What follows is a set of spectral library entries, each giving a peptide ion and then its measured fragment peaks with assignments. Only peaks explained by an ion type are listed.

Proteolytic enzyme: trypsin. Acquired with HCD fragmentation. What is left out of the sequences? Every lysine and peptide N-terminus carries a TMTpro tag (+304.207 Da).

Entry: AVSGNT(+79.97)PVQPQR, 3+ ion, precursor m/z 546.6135
> [101.070, 4] imm Q
> [169.132, 21] int PV-CO
> [175.118, 23] y1
> [197.127, 6] int PV
> [200.618, 3] y3++
> [226.117, 5] int QP
> [259.102, 3] int SGN
> [286.149, 3] y2-NH3
> [303.176, 3] y2
> [305.213, 6] intact tag
> [325.185, 8] int PVQ
> [348.254, 5] a1
> [362.707, 22] y6++
> [376.249, 35] b1
> [383.202, 11] y3-NH3
> [400.228, 100] y3
> [404.225, 31] y7-H3PO4++
> [447.322, 5] a2
> [461.246, 9] y8-H3PO4++
> [475.317, 53] b2
> [510.275, 14] y4-H2O
> [511.259, 16] y4-NH3
> [513.954, 16] prec-H3PO4+++
> [528.286, 66] y4
> [544.339, 5] b3-H2O
> [562.349, 30] b3
> [601.359, 7] b4-H2O
> [610.327, 4] y5-NH3
> [619.370, 26] b4
> [627.353, 45] y5
> [705.417, 5] a5
> [707.380, 3] y6-NH3
> [724.406, 93] y6
> [733.412, 82] b5
> [807.442, 20] y7-H3PO4
> [816.448, 51] b6-H3PO4
> [921.485, 3] y8-H3PO4
> [1012.568, 3] b8-H3PO4
> [1065.534, 3] y10-H3PO4
Probability correct: 99%

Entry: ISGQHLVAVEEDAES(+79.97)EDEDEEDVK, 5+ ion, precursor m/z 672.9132
> [102.054, 11] imm E
> [110.071, 5] imm H
> [217.080, 3] int ED-CO
> [227.065, 6] int ED-H2O
> [241.080, 3] int EE-H2O
> [245.075, 12] int ED
> [259.091, 2] int EE
> [275.696, 3] y2++
> [305.212, 7] intact tag
> [333.207, 2] y3++
> [356.106, 7] int EED-H2O
> [360.101, 2] int DED
> [374.117, 4] int EED
> [414.236, 21] b5++
> [418.296, 2] b1
> [451.317, 100] y1
> [470.777, 22] b6++
> [489.143, 3] int EDED
> [520.311, 23] b7++
> [550.385, 18] y2
> [555.830, 31] b8++
> [605.363, 13] b9++
> [665.411, 12] y3
> [669.885, 13] b10++
> [690.406, 8] b4
> [734.405, 6] b11++
> [782.913, 2] b12-H2O++
> [791.919, 23] b12++
> [794.451, 3] y4
> [827.439, 7] b13++
> [891.958, 3] b14++
> [940.548, 4] b6
> [1039.615, 3] b7
> [1048.503, 2] b17-H3PO4++
Probability correct: 99%